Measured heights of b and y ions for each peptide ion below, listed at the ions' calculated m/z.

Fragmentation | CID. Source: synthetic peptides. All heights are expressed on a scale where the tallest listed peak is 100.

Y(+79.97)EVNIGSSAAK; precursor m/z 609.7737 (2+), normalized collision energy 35
- 520.273|100 = y6
- 699.275|66 = b5
- 747.400|41 = y8
- 373.080|28 = b2
- 846.468|26 = y9
- 633.357|20 = y7
- 472.148|14 = b3
- 586.191|14 = b4
- 463.251|6 = y5
- 376.219|5 = y4
- 756.296|4 = b6
- 1072.435|4 = b10
- 843.328|3 = b7
- 1001.398|3 = b9
- 218.150|2 = y2
- 289.187|2 = y3
- 374.203|2 = y8²⁺
- 930.360|2 = b8
- 975.511|1 = y10

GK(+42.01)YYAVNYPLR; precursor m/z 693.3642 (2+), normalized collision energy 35
- 995.531|100 = y8
- 1158.594|91 = y9
- 385.256|89 = y3
- 662.362|81 = y5
- 832.468|66 = y7
- 761.430|57 = y6
- 548.319|56 = y4
- 1001.473|53 = b8
- 391.198|51 = b3
- 724.366|48 = b6
- 625.298|38 = b5
- 838.409|25 = b7
- 228.134|23 = b2
- 554.261|18 = b4
- 579.801|10 = y9²⁺
- 549.766|6 = b9²⁺
- 1211.609|6 = b10
- 362.687|4 = b6²⁺
- 288.203|2 = y2
- 664.854|2 = y10²⁺
- 416.737|1 = y7²⁺
- 1098.526|1 = b9

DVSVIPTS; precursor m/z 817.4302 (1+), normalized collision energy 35
- 514.287|100 = b5
- 401.203|29 = b4
- 304.150|15 = y3
- 417.234|12 = y4
- 712.388|4 = b7
- 603.335|3 = y6
- 302.135|2 = b3
- 611.340|2 = b6

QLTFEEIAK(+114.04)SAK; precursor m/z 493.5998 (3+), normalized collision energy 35
- 731.441|100 = y6
- 618.357|61 = y5
- 619.309|61 = b5
- 547.320|31 = y4
- 568.801|26 = y9²⁺
- 366.224|23 = y6²⁺
- 305.182|20 = y3
- 309.682|16 = y5²⁺
- 748.351|11 = b6
- 430.745|8 = y7²⁺
- 274.164|6 = y4²⁺
- 861.435|6 = b7
- 587.809|5 = b9²⁺
- 218.150|4 = y2
- 666.843|4 = b11²⁺
- 675.867|4 = y11²⁺
- 147.113|3 = y1
- 242.150|3 = b2
- 631.325|2 = b10²⁺
- 860.484|2 = y7
- 343.198|1 = b3

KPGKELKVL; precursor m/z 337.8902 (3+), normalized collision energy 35
- 442.284|100 = y8²⁺
- 440.784|20 = b8²⁺
- 132.102|5 = y1
- 393.758|5 = y7²⁺
- 411.271|5 = b4
- 472.349|5 = y4
- 226.155|4 = b2
- 231.170|2 = y2
- 283.176|2 = b3
- 359.265|2 = y3
- 391.250|2 = b7²⁺
- 653.398|2 = b6
- 270.661|1 = b5²⁺
- 301.200|1 = y5²⁺

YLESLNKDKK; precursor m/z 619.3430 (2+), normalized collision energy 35
- 963.478|100 = b8
- 275.208|32 = y2
- 1091.573|29 = b9
- 832.489|28 = y7
- 961.531|24 = y8
- 537.811|17 = y9²⁺
- 481.269|16 = y8²⁺
- 277.155|11 = b2
- 518.330|8 = y4
- 406.197|7 = b3
- 606.313|7 = b5
- 848.451|7 = b7
- 632.373|6 = y5
- 390.235|5 = y3
- 745.457|5 = y6
- 482.243|3 = b8²⁺
- 546.290|3 = b9²⁺
- 373.232|2 = y6²⁺
- 424.729|2 = b7²⁺
- 493.229|2 = b4
- 1074.615|2 = y9
- 416.748|1 = y7²⁺
- 720.356|1 = b6